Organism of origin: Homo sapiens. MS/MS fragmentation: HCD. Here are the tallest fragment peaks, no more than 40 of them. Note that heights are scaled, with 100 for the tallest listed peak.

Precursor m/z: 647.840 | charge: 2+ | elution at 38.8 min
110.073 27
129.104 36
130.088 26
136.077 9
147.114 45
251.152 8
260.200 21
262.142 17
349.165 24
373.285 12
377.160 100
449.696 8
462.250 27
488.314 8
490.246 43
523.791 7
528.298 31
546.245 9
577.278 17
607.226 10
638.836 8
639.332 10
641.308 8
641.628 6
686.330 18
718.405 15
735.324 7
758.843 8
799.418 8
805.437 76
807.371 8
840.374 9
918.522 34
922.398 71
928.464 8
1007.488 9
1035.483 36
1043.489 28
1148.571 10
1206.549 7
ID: [-17.0265]-QQHLSTEDLIK
How sure: very high
Modified residues: cyclisation to pyroglutamate on the N-terminus
Molecular formula: C56H91N15O20
Calculated monoisotopic mass: 1293.6565 Da
Backbone bonds with an ion: 8 of 10
Precursor neutral mass: 1293.665 Da
Order taken from the database: Q1-Q2, T6-E7
Fragment ions: 377.16 = b3; 805.44 = y7; 922.40 = b8; 147.11 = y1; 490.25 = b4; 129.10 = y1-H2O; 1035.48 = b9; 918.52 = y8; 528.30 = y9++; 110.07 = immonium H; 462.25 = a4; 130.09 = y1-NH3; 349.17 = a3; 260.20 = y2; 577.28 = b5; 718.41 = y6; 373.29 = y3; 639.33 = precursor-NH3++; 1148.57 = b10; 1007.49 = a9; 638.84 = precursor-H2O++; 488.31 = y4; 251.15 = int. HL; 807.37 = b7